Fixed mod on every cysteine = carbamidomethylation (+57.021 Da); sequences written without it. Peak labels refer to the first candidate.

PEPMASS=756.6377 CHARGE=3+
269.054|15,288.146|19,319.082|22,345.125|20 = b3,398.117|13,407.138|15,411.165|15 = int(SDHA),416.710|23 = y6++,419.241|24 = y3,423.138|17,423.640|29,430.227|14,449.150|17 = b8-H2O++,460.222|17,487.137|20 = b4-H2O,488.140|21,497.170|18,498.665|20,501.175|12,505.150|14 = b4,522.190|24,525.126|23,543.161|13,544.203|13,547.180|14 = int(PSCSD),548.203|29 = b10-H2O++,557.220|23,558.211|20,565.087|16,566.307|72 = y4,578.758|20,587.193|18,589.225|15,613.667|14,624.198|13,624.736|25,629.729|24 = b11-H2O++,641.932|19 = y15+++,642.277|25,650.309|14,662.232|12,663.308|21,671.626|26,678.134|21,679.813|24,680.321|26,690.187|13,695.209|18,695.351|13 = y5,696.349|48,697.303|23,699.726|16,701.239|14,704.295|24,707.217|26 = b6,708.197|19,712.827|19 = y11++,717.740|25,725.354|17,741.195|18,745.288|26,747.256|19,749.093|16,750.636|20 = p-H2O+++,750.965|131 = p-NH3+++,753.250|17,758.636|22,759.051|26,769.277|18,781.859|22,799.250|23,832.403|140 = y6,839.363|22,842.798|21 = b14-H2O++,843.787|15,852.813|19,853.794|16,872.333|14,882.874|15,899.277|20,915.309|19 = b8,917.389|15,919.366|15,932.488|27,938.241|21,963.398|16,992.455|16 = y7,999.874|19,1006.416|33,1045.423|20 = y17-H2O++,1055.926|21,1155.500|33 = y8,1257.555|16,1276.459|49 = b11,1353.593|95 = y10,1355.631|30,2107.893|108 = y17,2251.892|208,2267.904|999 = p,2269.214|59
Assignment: CPSCSDHAPTYCHEFFPR (prob. 99%)
Precursor error: -3.1 ppm
Matched intensity: 55%
Bond coverage: 12 of 17
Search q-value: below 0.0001
Protein match: Aryl-alcohol dehydrogenase (CCNA_02479, A0A0H3C967)
Protein positions: 93-110
Taxon: Caulobacter vibrioides
Observed mass: 2266.891 Da
Stretches of unproven order: P2-S3, S5-D6, P9-T10, F16-R18

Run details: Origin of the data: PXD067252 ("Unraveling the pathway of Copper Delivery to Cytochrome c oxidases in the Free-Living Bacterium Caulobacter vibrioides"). Material from Caulobacter vibrioides NA1000 was analysed. Sample conditions: strain: NA1000; material: whole cells. The enzyme used for digestion was trypsin. MS/MS acquired on timsTOF Pro.